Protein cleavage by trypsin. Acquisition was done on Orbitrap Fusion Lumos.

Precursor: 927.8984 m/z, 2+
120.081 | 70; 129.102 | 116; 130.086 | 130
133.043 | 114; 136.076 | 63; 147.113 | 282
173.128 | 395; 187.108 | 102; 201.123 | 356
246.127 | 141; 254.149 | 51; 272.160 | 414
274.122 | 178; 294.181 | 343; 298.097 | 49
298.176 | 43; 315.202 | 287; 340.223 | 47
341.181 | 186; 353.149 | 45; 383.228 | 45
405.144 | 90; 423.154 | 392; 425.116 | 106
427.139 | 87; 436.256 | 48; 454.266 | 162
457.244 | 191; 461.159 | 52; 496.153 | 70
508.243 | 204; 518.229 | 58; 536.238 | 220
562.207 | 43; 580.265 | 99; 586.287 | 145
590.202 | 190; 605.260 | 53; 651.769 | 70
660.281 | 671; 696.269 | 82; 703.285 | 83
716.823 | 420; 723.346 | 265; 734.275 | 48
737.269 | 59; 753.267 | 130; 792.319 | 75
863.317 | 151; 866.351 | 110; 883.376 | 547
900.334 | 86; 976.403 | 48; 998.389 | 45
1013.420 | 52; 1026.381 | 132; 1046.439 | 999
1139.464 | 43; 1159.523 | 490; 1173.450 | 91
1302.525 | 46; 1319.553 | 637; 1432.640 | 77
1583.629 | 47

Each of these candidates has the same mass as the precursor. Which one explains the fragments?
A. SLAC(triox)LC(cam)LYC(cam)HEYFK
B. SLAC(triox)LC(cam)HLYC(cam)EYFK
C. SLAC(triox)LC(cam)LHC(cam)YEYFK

Candidate A: SLAC(triox)LC(cam)LYC(cam)HEYFK. Matched ions (b and y): 20 for A, 17 for B and 18 for C.

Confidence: probable
Ion assignments: F immonium at 120.08 | y1-18 at 129.10 | y1-17 at 130.09 | C(cam) immonium at 133.04 | Y immonium at 136.08 | y1 at 147.11 | a2 at 173.13 | b2 at 201.12 | LC(cam)-28 internal at 246.13 | b3-18 at 254.15 | b3 at 272.16 | LC(cam) internal at 274.12 | y2 at 294.18 | C(cam)H internal at 298.10 | b4-18 at 405.14 | b4 at 423.15 | C(triox)LC(cam) internal at 425.12 | C(cam)HE internal at 427.14 | y3 at 457.24 | YC(cam)H internal at 461.16 | AC(triox)LC(cam) internal at 496.15 | a5 at 508.24 | b5-18 at 518.23 | b5 at 536.24 | y8^2 at 580.27 | y4 at 586.29 | YC(cam)HE internal at 590.20 | y9-17^2 at 651.77 | y9^2 at 660.28 | b6 at 696.27 | y10^2 at 716.82 | y5 at 723.35 | y11^2 at 792.32 | y6-17 at 866.35 | y6 at 883.38 | y7 at 1046.44 | y8 at 1159.52 | y9-17 at 1302.53 | y9 at 1319.55 | y10 at 1432.64 | y11 at 1583.63